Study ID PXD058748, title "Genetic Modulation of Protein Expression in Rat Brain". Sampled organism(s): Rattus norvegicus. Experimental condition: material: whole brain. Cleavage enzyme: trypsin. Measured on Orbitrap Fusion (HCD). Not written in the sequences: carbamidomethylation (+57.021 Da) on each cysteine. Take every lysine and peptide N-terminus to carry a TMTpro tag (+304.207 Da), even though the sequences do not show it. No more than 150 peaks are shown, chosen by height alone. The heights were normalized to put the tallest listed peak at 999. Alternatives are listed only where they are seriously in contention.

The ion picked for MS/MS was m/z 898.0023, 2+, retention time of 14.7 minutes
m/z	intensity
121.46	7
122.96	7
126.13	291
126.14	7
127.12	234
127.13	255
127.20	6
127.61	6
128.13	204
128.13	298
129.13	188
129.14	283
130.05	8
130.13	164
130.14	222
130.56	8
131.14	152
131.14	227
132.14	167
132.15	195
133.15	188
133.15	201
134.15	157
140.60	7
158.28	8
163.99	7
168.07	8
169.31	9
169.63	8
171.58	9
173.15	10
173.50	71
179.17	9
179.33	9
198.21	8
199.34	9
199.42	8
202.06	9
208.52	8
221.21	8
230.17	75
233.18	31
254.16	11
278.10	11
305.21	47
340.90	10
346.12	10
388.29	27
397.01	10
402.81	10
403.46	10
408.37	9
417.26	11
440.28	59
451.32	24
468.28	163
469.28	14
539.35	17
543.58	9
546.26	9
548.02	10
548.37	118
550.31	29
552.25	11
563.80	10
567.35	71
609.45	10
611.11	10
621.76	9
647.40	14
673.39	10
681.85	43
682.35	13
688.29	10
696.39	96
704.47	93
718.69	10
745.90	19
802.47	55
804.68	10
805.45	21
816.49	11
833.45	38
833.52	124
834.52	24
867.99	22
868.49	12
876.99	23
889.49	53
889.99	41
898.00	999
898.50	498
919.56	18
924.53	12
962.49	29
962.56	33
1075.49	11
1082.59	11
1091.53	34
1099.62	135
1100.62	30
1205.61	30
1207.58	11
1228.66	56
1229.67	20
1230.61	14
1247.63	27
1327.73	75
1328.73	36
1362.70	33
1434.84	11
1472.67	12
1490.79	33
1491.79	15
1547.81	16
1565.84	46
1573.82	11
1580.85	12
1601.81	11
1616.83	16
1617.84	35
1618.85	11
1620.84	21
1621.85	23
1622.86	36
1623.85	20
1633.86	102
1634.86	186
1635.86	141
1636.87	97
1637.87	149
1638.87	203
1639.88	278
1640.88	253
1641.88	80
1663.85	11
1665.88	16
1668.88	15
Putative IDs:
1. YVEHEERPK | firm
Modified residues: only the fixed ones | Intensity explained: 70% | Bond coverage: 8 of 8 | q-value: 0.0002 | Source protein: Heat shock 70 kDa protein 4L (Hspa4l, F7F2F3) | Protein positions: 871-879 | Species: Rattus norvegicus
Assigned peaks:
y1 +K	451.32
y2 +P	548.37
y3 +R	704.47
y4 +E	833.52
y4^2	417.26
y5 +E	962.56
y6 +H	1099.62
y6^2	550.31
y7 +E	1228.66
y8 +V	1327.73
b1 +Y	468.28
b2 +V	567.35
b3 +E	696.39
b4 +H	833.45
b5 +E	962.49
b6 +E	1091.53
b6^2	546.26
b7 +R	1247.63
y4-NH3	816.49
y6-NH3	1082.59
b7-NH3	1230.61
a1	440.28
a2	539.35
a4	805.45
p-NH3^2	889.49
p^2	898.00
internal HEER	552.25
intact tag	305.21
reporter ion	126.13
reporter ion	127.12
reporter ion	127.13
reporter ion	128.13
reporter ion	128.13
reporter ion	129.13
reporter ion	129.14
reporter ion	130.13
reporter ion	130.14
reporter ion	131.14
reporter ion	131.14
reporter ion	132.14
reporter ion	132.15
reporter ion	133.15
reporter ion	133.15
reporter ion	134.15
b1 M+1	469.28
y4 M+1	834.52
p-NH3^2 M+1	889.99
p^2 M+1	898.50
y6 M+1	1100.62
y7 M+1	1229.67
y8 M+1	1328.73